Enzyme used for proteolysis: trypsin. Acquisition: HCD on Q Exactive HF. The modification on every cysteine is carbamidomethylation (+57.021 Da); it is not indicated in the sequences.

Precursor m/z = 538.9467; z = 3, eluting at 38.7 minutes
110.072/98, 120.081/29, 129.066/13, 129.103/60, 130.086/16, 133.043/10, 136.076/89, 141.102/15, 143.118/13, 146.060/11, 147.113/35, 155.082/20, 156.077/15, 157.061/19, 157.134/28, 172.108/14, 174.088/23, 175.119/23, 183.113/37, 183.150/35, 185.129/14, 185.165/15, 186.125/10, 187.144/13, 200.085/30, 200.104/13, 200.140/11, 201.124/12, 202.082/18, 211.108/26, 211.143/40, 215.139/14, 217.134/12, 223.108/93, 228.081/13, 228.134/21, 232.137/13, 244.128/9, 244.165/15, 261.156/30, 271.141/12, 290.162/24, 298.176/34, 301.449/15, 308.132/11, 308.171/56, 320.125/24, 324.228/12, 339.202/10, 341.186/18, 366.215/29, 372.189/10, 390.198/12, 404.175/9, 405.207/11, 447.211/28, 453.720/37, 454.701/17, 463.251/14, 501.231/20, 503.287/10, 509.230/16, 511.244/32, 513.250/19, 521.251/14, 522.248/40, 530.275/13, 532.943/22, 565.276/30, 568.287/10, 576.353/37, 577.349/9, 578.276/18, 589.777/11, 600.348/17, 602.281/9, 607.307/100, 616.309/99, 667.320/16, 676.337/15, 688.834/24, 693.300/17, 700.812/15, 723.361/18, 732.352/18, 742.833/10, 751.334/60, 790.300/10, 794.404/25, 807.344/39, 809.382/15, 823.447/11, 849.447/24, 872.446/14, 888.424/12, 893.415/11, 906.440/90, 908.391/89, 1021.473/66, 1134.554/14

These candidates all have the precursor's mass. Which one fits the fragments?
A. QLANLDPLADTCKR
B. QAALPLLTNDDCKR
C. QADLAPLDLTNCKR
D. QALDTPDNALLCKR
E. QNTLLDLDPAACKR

Answer: B

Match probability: 0.99
Peak labels:
133.04	imm. C(cam)
172.11	a2
175.12	y1
200.10	b2
271.14	b3
324.23	internal LPL
366.22	b4-18
404.18	y6^2
454.70	y7^2
463.25	y3
511.24	y8^2
532.94	prec-18^3
576.35	b6-18
578.28	y4
607.31	y10-18^2
616.31	y10^2
693.30	y5
807.34	y6
908.39	y7
1021.47	y8
1134.55	y9